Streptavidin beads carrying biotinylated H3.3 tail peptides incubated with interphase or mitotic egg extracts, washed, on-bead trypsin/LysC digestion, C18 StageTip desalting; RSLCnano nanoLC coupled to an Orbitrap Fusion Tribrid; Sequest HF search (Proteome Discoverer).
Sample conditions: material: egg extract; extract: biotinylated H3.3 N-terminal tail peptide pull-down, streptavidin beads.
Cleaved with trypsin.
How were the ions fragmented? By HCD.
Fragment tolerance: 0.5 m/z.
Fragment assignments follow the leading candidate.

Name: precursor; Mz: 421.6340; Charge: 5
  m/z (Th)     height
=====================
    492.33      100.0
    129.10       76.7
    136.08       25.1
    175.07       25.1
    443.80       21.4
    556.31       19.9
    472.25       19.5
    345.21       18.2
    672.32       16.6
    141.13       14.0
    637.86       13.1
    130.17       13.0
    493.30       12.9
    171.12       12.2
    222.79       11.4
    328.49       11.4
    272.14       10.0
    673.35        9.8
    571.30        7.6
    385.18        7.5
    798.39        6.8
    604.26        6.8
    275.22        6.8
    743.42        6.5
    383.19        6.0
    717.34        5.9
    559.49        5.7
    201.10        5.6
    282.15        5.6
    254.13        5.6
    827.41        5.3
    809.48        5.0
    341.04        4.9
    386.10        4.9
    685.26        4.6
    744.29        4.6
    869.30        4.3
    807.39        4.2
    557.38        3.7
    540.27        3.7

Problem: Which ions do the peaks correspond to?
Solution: y1 +R (175.07), y3^2 +LR (222.79), y7^2 (443.80), y10^2 +YKP (637.86), b2 +LG (171.12), b7 (717.34), y6-17 (798.39), b3-18 (282.15), a3 or b5^2 (272.14), y12^3 or y8^2 (492.33), y9^2 or y4-17 (556.31), Imm-Y (136.08)

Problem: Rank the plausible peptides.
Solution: LGEKDSSLYKPALEELRR
Match probability: 0.99

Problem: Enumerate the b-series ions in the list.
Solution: b2 and b7.

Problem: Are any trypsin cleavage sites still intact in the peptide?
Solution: 2, on the C-terminal side of K4 and R17.

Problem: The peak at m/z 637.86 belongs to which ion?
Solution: m/z 637.86 represents y10^2, namely the last 10 residues (YKPALEELRR), charge 2+.

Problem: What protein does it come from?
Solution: 26S proteasome non-ATPase regulatory subunit 2 (XELAEV_18029543mg, A0A974CTG1), residues 58 to 75 (other genes whose proteins hold it: 2).